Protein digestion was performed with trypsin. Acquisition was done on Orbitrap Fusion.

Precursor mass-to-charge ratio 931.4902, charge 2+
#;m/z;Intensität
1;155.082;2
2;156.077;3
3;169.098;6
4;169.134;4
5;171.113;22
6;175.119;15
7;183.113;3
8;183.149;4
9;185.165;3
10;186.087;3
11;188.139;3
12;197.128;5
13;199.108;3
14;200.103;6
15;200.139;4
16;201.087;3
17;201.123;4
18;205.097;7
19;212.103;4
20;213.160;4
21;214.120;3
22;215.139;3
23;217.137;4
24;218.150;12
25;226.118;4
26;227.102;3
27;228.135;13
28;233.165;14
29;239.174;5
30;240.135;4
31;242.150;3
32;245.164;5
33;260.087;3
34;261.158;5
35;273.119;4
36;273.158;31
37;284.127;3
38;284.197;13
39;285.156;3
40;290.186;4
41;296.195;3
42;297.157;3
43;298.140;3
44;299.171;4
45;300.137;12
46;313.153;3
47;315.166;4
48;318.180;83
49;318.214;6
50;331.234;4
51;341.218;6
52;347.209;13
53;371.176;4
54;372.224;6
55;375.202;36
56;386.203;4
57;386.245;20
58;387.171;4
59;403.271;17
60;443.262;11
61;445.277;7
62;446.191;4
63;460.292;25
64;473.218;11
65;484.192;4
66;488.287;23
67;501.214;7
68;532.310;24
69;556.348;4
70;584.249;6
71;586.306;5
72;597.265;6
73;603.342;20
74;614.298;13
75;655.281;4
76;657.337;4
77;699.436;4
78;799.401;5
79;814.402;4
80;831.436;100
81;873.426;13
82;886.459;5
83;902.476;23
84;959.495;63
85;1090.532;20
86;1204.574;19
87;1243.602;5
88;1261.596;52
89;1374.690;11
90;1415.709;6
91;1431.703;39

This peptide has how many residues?
The peptide is 19 residues long.

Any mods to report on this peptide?
The answer is no.

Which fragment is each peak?
218.150 -> y_2, 331.234 -> y_3, 445.277 -> y_4, 532.310 -> y_5, 603.342 -> y_6, 831.436 -> y_8, 902.476 -> y_9, 959.495 -> y_10, 1090.532 -> y_11, 1204.574 -> y_12, 1261.596 -> y_13, 1374.690 -> y_14, 1431.703 -> y_15, 171.113 -> b_2, 318.180 -> b_3, 488.287 -> b_5, 200.139 -> y_2-H2O, 201.123 -> y_2-NH3, 814.402 -> y_8-NH3, 1243.602 -> y_13-H2O, 886.459 -> b_9-NH3, 290.186 -> a_3, 460.292 -> a_5, 169.098 -> internal AP, 205.097 -> internal GF, 226.118 -> internal GAP, 228.135 -> internal NL, 233.165 -> internal FI-CO, 261.158 -> internal FI, 273.119 -> internal ASN, 284.197 -> internal IGL, 285.156 -> internal LGN, 297.157 -> internal SNL-H2O, 299.171 -> internal NLA, 300.137 -> internal APM, 315.166 -> internal SNL, 341.218 -> internal IGLG, 371.176 -> internal APMA, 375.202 -> internal GFIG, 386.203 -> internal ASNL, 387.171 -> internal PMAS, 501.214 -> internal PMASN, 614.298 -> internal PMASNL

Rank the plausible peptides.
IGFIGLGNMGAPMASNLAK [99%]